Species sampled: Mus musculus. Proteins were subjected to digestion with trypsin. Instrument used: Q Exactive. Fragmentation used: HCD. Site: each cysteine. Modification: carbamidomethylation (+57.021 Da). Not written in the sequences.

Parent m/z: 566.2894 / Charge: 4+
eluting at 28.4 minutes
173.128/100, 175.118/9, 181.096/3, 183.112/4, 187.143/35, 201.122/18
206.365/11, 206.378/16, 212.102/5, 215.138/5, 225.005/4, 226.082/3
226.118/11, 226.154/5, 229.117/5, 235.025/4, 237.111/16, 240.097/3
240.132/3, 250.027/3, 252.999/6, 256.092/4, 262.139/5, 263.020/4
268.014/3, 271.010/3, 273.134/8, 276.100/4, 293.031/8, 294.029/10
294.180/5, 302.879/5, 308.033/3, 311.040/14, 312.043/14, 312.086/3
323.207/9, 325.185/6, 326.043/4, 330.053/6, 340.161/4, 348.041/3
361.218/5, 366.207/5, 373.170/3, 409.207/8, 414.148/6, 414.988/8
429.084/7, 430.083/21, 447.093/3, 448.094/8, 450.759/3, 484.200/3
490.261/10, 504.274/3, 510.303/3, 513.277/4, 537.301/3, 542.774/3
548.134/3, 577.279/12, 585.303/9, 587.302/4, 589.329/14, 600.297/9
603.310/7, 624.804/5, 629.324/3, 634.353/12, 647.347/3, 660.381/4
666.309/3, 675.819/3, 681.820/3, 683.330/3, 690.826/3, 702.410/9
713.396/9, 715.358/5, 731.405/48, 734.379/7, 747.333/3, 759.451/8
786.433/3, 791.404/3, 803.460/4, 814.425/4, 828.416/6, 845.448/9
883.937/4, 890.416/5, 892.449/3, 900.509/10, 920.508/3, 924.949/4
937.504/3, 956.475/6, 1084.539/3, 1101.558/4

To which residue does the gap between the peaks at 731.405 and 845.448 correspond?
gap=114.043; residue=asparagine (N); residue mass=114.043

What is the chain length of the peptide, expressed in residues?
19 amino acid residues.

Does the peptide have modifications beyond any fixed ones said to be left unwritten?
Yes, it has oxidation on M10.

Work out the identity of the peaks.
262.139 y2, 409.207 y3, 537.301 y4, 634.353 y5, 731.405 y6, 366.207 y6++, 845.448 y7, 1101.558 y9, 624.804 y10++, 201.122 b2, 713.396 y6-H2O, 828.416 y7-NH3, 956.475 y8-NH3, 1084.539 y9-NH3, 542.774 y9-NH3++, 183.112 b2-H2O, 173.128 a2, 323.207 int(PPK), 340.161 int(QNP), 373.170 int(KED), 585.303 int(PPKFD)

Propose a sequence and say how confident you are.
TVTIKEDQVM(ox)QQNPPKFDK (high)

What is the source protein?
Myosin-6 (Myh6, Q02566), residues 68 to 86.

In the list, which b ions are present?
b2.

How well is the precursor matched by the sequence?
Referenced to the computed m/z of 566.2913, the error is -3.4 ppm.